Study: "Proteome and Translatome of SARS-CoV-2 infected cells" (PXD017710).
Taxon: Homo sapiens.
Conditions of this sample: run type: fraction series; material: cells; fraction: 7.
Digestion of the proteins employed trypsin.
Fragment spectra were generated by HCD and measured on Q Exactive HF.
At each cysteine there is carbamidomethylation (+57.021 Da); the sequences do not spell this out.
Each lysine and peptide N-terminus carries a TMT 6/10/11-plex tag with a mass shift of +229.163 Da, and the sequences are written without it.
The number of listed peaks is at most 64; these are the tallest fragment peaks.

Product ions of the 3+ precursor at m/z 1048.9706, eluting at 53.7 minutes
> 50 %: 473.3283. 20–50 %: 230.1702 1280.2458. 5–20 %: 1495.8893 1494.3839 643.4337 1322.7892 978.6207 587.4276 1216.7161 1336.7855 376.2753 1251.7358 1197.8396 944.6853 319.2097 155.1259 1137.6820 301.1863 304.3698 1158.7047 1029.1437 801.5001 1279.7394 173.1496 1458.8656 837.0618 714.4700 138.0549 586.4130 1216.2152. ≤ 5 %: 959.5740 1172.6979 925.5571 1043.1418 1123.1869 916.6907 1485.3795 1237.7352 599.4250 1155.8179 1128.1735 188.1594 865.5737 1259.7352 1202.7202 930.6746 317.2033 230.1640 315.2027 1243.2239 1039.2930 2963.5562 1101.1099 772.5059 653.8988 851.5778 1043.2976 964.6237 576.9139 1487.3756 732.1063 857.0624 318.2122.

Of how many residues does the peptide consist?
22 amino acid residues.

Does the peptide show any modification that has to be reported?
No, there is none to report.

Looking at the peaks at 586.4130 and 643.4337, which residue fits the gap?
The two peaks differ by 57.0207; this matches glycine (G), residue mass 57.0215.

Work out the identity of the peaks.
230.17 cleaved tag
376.28 y1
473.33 y2
586.41 y3
587.43 b1
599.43 b4^2
643.43 y4
714.47 y5
801.50 y6
837.06 b9^2
857.06 b10-NH3^2
865.57 b10^2
916.69 a2
944.69 b2
959.57 y8
978.62 b12^2
1043.14 b13^2
1043.30 precursor-NH3^3
1101.11 y20^2
1128.17 b15-H2O^2
1172.70 b16^2
1197.84 b4
1216.22 b17^2
1216.72 b17^2 isotope
1243.22 b18-NH3^2
1251.74 b18^2
1279.74 y21^2
1280.25 b19^2
1336.79 b20^2

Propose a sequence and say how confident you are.
KKPRPPPALGPEETSASAGLPK, 0.99

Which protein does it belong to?
Protein SET (SET, Q01105), residues 14 to 35.